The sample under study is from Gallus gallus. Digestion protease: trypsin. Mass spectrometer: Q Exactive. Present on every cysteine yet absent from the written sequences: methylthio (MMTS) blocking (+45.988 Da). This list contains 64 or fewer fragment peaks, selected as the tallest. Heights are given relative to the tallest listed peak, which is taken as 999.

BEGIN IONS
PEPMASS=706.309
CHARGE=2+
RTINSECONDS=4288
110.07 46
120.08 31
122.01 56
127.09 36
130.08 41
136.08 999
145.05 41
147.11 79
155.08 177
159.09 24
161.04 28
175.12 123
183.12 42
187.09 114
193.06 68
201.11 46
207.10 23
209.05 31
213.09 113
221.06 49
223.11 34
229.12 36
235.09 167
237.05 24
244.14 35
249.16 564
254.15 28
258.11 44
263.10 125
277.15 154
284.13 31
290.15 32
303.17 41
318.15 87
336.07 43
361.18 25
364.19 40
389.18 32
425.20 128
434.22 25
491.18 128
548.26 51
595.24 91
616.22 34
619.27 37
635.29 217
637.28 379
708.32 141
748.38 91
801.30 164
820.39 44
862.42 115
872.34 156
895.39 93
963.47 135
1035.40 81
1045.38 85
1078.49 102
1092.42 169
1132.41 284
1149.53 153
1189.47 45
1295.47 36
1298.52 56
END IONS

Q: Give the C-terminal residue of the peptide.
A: Arginine [R].

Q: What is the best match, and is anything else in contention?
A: LCADTNLSNMQR
How sure: 99%

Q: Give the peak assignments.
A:
y1	175.12
a2	235.09
int CAD	336.07
y3	434.22
y4	548.26
y5	635.29
y6	748.38
y7	862.42
y8	963.47
y9	1078.49
b10-NH3	1092.42
y10	1149.53
y11	1298.52

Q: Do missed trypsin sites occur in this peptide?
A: There are none.

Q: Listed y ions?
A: y1, y3, y4, y5, y6, y7, y8, y9, y10 and y11.